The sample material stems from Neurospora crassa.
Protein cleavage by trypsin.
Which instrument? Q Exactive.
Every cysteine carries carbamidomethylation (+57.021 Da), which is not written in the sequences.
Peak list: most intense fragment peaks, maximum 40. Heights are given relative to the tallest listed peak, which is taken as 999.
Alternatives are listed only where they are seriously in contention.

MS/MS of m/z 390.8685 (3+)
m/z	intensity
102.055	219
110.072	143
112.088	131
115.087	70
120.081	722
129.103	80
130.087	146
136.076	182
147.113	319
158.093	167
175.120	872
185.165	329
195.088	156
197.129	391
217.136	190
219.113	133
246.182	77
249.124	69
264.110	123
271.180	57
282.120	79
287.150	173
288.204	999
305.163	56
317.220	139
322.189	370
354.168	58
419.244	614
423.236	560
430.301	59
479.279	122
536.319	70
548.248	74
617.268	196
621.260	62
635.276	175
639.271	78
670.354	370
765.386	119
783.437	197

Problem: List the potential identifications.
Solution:
#1 GHSVEEIPFR (probable, 95%)

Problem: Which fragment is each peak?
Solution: 175.120 (y1) | 322.189 (y2) | 419.244 (y3) | 195.088 (b2) | 282.120 (b3) | 639.271 (b6) | 158.093 (y1-NH3) | 305.163 (y2-NH3) | 264.110 (b3-H2O) | 621.260 (b6-H2O) | 102.055 (imm E) | 110.072 (imm H) | 112.088 (imm R-NH3) | 120.081 (imm F)
Probably co-isolated: FRDESLTFR [z=3] - 423.236 (y3) | 536.319 (y4) | 548.248 (b4) | 635.276 (b5)